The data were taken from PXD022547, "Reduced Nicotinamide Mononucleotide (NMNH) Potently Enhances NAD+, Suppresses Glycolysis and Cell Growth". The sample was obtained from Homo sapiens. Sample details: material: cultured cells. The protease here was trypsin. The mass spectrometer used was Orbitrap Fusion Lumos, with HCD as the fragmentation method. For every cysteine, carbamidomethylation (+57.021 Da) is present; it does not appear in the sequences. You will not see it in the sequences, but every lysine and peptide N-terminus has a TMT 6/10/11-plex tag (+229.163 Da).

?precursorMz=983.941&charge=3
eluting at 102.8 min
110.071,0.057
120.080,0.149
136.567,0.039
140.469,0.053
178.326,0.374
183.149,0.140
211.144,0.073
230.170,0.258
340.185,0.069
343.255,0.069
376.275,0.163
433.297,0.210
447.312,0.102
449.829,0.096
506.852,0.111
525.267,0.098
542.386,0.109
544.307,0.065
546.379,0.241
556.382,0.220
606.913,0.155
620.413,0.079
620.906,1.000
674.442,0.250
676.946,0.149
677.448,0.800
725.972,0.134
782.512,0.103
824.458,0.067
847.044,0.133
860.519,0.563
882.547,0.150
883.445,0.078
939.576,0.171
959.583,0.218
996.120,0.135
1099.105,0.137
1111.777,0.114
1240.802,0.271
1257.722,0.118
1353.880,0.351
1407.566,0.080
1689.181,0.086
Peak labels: 183.149 is internal LP-28; 211.144 is internal LP; 230.170 is intact tag; 340.185 is internal ELP; 343.255 is b1; 376.275 is y1; 433.297 is y2; 449.829 is b4^2+; 506.852 is b5^2+; 525.267 is internal PIEAN; 546.379 is y3; 556.382 is b6^2+; 620.906 is b7^2+; 674.442 is y4; 677.448 is b8^2+; 725.972 is b9^2+; 782.512 is b10^2+; 847.044 is b11^2+; 860.519 is y5; 882.547 is b12^2+; 939.576 is b13^2+; 959.583 is y6; 996.120 is b14^2+; 1240.802 is b7; 1353.880 is b8
Candidates:
1. IKVVNVELPIEANLVWQLGK	99%
Elemental formula: C130[13C]12H236N29[15N]3O34
Share of listed intensity explained: 75%
Bonds covered: 17 of 19
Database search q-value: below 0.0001
From protein: Heat shock protein 105 kDa (HSPH1, Q92598)
Protein positions: 589-608
Organism: Homo sapiens